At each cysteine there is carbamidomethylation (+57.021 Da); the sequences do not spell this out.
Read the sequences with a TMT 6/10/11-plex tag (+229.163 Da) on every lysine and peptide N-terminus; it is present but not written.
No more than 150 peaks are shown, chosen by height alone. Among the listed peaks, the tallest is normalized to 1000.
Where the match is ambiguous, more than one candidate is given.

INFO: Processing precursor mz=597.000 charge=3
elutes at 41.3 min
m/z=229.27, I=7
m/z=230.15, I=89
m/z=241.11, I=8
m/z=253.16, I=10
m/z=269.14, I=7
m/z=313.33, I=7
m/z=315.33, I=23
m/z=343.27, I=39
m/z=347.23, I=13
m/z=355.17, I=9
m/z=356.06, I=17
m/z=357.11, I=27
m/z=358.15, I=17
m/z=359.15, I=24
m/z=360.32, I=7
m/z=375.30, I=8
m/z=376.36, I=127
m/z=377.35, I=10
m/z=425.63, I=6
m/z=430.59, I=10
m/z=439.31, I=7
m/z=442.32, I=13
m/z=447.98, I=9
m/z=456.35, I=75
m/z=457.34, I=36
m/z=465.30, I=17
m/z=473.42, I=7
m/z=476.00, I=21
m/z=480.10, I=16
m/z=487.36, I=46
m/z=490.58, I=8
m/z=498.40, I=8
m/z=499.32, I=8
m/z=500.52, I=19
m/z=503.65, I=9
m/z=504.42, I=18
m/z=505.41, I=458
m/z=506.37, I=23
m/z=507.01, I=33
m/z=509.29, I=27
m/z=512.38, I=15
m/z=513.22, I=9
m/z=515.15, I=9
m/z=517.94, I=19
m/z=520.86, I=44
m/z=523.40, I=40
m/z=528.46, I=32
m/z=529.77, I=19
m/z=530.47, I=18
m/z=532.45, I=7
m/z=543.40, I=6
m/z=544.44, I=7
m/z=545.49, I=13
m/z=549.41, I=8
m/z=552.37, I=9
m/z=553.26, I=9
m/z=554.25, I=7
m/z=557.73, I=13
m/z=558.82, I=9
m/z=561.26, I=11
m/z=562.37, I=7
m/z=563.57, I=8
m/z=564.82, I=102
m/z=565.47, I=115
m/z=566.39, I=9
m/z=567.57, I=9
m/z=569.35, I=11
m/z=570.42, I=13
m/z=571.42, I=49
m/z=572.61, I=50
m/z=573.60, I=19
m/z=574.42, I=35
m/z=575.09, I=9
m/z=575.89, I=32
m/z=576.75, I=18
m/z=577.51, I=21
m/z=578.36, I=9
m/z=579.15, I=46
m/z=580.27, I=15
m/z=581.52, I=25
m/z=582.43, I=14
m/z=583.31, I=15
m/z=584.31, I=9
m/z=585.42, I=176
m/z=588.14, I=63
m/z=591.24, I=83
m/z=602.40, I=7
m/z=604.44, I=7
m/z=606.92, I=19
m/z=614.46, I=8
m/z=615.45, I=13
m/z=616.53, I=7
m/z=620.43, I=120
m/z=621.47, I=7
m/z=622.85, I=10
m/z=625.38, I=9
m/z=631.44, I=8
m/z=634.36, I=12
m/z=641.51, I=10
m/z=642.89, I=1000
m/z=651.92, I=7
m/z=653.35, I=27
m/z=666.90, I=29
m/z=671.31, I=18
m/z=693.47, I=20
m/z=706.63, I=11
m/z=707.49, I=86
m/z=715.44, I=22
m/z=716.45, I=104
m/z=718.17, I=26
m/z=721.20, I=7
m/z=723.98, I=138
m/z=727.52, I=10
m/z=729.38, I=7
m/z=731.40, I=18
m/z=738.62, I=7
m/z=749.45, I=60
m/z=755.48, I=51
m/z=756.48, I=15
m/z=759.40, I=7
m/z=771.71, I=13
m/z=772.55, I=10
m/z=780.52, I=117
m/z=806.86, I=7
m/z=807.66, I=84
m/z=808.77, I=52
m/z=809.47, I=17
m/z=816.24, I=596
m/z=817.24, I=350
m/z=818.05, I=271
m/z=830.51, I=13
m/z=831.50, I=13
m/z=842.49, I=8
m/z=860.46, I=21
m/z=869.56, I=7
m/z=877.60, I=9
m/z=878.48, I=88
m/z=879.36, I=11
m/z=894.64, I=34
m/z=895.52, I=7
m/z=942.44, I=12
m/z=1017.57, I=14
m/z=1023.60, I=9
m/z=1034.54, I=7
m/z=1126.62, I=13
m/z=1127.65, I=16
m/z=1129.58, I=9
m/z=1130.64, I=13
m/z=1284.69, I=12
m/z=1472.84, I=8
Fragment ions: 376.36 y(1), 505.41 y(2), 620.43 y(3), 749.45 y(4), 878.48 y(5), 574.42 y(7)^2, 666.90 y(9)^2, 723.98 y(10)^2, 343.27 b(1), 528.46 b(3), 755.48 b(5), 456.35 b(6)^2, 520.86 b(7)^2, 585.42 b(8)^2, 642.89 b(9)^2, 707.49 b(10)^2, 487.36 y(2)-18, 860.46 y(5)-18, 565.47 y(7)-18^2, 894.64 b(6)-17, 315.33 a(1), 591.24 prec-18^3, 377.35 y(1) 13C, 506.37 y(2) 13C, 621.47 y(3) 13C, 756.48 b(5) 13C, 879.36 y(5) 13C, 895.52 b(6)-17 13C
Rank 1: INANIREEDEK, almost certain
Modified residues: only the fixed ones
Intensity explained: 47%
Bond coverage: 10 of 10
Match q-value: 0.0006
Protein's organism: Homo sapiens

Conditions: The biological material was derived from Homo sapiens. Experimental condition: run type: fraction series; strain: Jurkat; material: cells; health: T-cell acute lymphoblastic leukemia cell line; time: 4 hours; tmt channels: vehicle (DMSO) x3, ALV1 1 µM, ALV2 1 µM; fraction: 13. Proteolysis: trypsin. Run on Orbitrap Fusion Lumos, fragmented with CID. Fragment m/z values are accurate only to about 0.5.